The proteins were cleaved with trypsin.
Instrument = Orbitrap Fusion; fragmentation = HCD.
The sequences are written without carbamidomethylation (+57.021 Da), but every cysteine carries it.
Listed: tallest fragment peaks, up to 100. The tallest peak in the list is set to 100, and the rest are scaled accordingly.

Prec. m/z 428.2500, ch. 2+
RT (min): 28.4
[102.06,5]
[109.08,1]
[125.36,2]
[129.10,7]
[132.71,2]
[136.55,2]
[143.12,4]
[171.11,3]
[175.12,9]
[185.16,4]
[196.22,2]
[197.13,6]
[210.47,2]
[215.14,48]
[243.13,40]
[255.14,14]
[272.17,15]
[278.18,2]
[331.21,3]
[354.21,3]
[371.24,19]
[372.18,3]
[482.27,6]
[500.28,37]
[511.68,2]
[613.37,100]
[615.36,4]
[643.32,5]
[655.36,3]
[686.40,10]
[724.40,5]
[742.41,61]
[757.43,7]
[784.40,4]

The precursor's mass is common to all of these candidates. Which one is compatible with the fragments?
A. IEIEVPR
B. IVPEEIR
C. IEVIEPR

Final answer: A, IEIEVPR. Looking at matched b and y ions, we get 7 for A, 2 for B and 5 for C.

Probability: 99%
Peak assignments:
immonium E 102.06
y1 175.12
VP internal 197.13
a2 215.14
b2 243.13
y2-NH3 255.14
y2 272.17
y3-NH3 354.21
y3 371.24
EIE internal 372.18
y4-H2O 482.27
y4 500.28
y5 613.37
y6-H2O 724.40
y6 742.41